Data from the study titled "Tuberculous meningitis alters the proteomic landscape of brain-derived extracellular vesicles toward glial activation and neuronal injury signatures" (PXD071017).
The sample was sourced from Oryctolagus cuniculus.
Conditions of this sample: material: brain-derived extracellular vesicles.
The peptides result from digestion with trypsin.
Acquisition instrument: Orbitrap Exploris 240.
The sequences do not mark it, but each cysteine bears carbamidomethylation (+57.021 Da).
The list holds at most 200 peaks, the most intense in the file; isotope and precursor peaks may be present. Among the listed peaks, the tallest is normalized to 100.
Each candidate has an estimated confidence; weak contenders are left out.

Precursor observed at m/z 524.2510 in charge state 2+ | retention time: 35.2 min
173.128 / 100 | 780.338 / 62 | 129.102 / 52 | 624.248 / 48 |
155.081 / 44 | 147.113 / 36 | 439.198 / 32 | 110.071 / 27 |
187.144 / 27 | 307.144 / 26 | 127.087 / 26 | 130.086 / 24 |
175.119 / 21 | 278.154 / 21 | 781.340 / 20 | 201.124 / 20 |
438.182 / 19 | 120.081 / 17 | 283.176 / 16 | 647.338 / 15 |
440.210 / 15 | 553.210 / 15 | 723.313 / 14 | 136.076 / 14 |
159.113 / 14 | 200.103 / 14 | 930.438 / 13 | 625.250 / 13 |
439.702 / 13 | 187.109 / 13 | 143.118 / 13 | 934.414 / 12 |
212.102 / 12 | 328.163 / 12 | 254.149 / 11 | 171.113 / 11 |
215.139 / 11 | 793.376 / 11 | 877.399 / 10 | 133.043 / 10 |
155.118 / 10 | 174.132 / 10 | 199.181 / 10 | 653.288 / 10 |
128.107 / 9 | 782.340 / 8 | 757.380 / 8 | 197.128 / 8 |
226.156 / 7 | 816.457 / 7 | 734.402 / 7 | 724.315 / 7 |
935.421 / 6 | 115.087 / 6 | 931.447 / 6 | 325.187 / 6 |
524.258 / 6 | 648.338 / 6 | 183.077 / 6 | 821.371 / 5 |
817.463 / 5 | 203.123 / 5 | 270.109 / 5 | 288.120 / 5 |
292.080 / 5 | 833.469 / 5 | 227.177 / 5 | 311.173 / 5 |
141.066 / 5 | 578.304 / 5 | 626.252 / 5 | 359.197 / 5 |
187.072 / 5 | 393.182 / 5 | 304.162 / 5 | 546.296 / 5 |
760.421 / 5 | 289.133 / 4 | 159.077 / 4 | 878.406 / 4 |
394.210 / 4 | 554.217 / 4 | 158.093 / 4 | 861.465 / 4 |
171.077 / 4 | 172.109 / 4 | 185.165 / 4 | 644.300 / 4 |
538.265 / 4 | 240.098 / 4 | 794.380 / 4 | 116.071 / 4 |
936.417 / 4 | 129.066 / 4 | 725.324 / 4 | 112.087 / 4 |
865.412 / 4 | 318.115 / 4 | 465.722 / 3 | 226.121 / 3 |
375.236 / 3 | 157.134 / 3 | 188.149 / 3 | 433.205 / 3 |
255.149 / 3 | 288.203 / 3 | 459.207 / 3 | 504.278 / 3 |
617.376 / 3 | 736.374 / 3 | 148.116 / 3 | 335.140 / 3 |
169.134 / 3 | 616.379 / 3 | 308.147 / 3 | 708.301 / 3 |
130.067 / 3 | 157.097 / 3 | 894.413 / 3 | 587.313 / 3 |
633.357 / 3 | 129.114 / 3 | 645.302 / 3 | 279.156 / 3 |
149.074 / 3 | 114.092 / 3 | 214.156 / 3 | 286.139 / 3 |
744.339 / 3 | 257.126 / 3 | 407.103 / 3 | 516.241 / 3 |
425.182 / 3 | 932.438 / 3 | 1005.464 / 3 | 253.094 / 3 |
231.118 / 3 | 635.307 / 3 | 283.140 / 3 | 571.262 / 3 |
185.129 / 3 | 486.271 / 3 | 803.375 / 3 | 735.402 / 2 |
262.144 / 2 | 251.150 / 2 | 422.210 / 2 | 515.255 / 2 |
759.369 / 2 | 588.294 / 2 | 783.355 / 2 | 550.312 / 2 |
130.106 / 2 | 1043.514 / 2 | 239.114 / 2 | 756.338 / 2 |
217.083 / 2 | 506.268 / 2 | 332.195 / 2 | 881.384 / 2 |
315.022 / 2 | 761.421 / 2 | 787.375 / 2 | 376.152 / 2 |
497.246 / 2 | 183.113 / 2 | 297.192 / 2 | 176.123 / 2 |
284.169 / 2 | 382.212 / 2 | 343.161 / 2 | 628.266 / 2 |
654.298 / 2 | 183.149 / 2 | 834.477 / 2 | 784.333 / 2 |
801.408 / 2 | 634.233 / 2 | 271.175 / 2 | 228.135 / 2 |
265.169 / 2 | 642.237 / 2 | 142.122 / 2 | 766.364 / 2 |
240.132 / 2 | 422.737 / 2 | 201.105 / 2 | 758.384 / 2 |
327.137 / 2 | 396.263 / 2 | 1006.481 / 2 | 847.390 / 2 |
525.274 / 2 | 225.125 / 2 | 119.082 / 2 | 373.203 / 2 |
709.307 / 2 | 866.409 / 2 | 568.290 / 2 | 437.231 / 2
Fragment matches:
- y7, 780.338
- y1-18, 129.102
- y5, 624.248
- y1, 147.113
- y8(2+), 439.198
- y2, 307.144
- y1-17, 130.086
- y7 M+1, 781.340
- y3, 438.182
- int(PGVAD), 440.210
- y4, 553.210
- y6, 723.313
- y5 M+1, 625.250
- y8(2+) M+1, 439.702
- a2, 143.118
- y9, 934.414
- int(GPG), 212.102
- int(PGV), 254.149
- b2, 171.113
- y8, 877.399
- Imm-C(cam), 133.043
- y7 M+2, 782.340
- y6 M+1, 724.315
- y9 M+1, 935.421
- b4, 325.187
- int(GPGV), 311.173
- y5 M+2, 626.252
- y2-18, 289.133
- y8 M+1, 878.406
- y4 M+1, 554.217
- y9 M+2, 936.417
- y6 M+2, 725.324
- y1 M+1, 148.116
- y2 M+1, 308.147
- int(VAD), 286.139
- int(DMC), 407.103
- a4, 297.192
- int(GVAD), 343.161
- int(GVA), 228.135
Candidate: LGPGVADMCK - 99%
Modifications: only the fixed ones
Calculated monoisotopic mass: 1046.4889 Da
Mass error: -1.4 ppm
Explained intensity: 37%
Species: Oryctolagus cuniculus
Measured neutral mass: 1046.487 Da
Order taken from the database: none
Likely also present: ADTLTLEER, charge 2, m/z 524.27; its peaks: y1 175.119, b2 187.072, b3 288.120, y2 304.162, y3 433.205, y5 647.338, y6 760.421, y7 861.465